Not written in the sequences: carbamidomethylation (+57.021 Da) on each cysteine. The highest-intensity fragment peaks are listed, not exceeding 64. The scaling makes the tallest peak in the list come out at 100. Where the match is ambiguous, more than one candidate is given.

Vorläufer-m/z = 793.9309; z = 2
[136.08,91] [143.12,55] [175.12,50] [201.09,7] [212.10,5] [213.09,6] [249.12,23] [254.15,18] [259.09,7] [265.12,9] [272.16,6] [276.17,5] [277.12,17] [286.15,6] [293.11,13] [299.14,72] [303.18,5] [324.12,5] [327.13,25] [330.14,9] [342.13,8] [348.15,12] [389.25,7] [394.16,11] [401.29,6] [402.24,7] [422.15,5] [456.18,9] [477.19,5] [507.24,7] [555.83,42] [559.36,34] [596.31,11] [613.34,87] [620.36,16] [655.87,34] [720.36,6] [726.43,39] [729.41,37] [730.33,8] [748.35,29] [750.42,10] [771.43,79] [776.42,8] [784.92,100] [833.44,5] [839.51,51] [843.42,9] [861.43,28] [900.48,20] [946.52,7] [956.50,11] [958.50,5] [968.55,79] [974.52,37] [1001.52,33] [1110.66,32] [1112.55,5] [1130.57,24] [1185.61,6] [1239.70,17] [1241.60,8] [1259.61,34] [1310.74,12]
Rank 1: EFAEK(me)ELLPNVQR (90%)
Modifications: methylation on K5
Elemental formula: C71H115N19O22
Intensity explained: 58%
Bond coverage: 11 of 12
Fragment assignments: y1 = 175.12, internal-AE = 201.09, internal-PN = 212.10, a2 = 249.12, internal-EK(me)-H2O = 254.15, internal-EK(me) = 272.16, b2 = 277.12, y2-NH3 = 286.15, y2 = 303.18, b3-H2O = 330.14, b3 = 348.15, b4 = 477.19, y9++ = 555.83, y5-NH3 = 596.31, y5 = 613.34, y10++ = 620.36, y11++ = 655.87, a6 = 720.36, y6 = 726.43, y12++ = 729.41, b6 = 748.35, precursor-H2O++ = 784.92, a7 = 833.44, y7 = 839.51, b7-H2O = 843.42, b7 = 861.43, a8 = 946.52, b8-H2O = 956.50, y8 = 968.55, b8 = 974.52, y9 = 1110.66, b10 = 1185.61, y10 = 1239.70, y11 = 1310.74

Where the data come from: Sample conditions: organism: Metallosphaera javensis and Candidatus Micrarchaeota ARM-1; material: whole cells; treatment: co-culture with symbiont ARM-1. Digestion of the proteins employed trypsin. The instrument in this experiment was Orbitrap Exploris 480; ions were fragmented by HCD.